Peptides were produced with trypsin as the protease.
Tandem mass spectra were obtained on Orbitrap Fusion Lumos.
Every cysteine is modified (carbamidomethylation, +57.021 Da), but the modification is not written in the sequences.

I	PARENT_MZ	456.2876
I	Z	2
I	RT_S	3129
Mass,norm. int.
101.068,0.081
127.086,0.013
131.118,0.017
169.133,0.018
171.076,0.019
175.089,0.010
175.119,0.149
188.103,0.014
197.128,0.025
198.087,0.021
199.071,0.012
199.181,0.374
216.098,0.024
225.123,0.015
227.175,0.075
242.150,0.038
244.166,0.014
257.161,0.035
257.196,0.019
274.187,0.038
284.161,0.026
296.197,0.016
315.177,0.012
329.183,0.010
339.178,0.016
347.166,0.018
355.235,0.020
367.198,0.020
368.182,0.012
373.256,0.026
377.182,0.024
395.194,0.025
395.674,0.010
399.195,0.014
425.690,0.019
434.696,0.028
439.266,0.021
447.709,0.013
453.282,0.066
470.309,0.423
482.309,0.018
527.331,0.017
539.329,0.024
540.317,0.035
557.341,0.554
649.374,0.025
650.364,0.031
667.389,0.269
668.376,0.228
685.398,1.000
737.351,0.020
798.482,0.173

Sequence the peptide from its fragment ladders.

A neutral mass of 910.561 Da follows from the precursor at m/z 456.2876 with charge 2+.

For the y series, read from the C-terminus and start from water plus a proton (19.018):
y1 175.119: +156.101 = R
y2 274.187: +99.068 = V
y3 373.256: +99.069 = V
y4 470.309: +97.053 = P
y5 557.341: +87.032 = S
y6 685.398: +128.057 = Q
y7 798.482: +113.084 = L/I
Remaining mass between the last y ion and MH+: 113.09 = L/I

The b ladder begins at 1.007 (a proton) and is read from the N-terminus:
b2 227.175: +226.168 = tentatively L/I + L/I
b3 355.235: +128.060 = Q

The peptide in the match is LLQSPVVR, at 910.560 Da by calculation. The steps do not tell L from I, so the letters chosen there are not shown by the ladders.

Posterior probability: 99%
Labelled peaks: 685.398 y6 | 557.341 y5 | 470.309 y4 | 199.181 a2 | 667.389 y6-H2O | 668.376 y6-NH3 | 798.482 y7 | 175.119 y1 | 227.175 b2 | 453.282 y4-NH3 | 274.187 y2 | 242.150 internal LQ | 257.161 y2-NH3 | 540.317 y5-NH3 | 284.161 internal SPV | 373.256 y3 | 197.128 internal PV | 216.098 internal QS | 198.087 internal QS-H2O | 355.235 b3 | 169.133 internal PV-CO | 296.197 internal PVV | 188.103 internal QS-CO | 329.183 internal LQS